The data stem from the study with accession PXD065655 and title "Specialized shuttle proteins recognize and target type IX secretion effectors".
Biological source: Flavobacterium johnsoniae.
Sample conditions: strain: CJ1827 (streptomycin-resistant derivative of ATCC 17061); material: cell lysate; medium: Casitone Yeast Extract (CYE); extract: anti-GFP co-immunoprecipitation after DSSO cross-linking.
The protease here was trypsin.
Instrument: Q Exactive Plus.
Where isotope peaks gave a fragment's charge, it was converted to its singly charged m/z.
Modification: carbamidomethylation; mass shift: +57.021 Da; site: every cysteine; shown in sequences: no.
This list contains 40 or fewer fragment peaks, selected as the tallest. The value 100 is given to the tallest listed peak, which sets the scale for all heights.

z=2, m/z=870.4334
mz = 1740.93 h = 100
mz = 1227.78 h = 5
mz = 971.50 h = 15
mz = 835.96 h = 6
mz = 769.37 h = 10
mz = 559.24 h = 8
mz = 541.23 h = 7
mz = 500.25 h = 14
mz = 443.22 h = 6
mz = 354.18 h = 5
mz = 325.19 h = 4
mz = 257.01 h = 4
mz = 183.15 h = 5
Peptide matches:
1) ETEQAPIPLNFGPAGQA (prob. 0.90)
PTMs: none; Bonds covered: 4 of 16; Order taken from the database: E1-A5, P6-I7, P8-F11, P13-A17
Fragment ions:
mz = 1740.93 h = 100 ann = ?
mz = 1227.78 h = 5 ann = ?
mz = 971.50 h = 15 ann = y10
mz = 835.96 h = 6 ann = ?
mz = 769.37 h = 10 ann = b7
mz = 559.24 h = 8 ann = b5
mz = 541.23 h = 7 ann = b5-H2O
mz = 500.25 h = 14 ann = y6
mz = 443.22 h = 6 ann = y5
mz = 354.18 h = 5 ann = int PAGQ
mz = 325.19 h = 4 ann = int PLN
mz = 257.01 h = 4 ann = ?
mz = 183.15 h = 5 ann = ?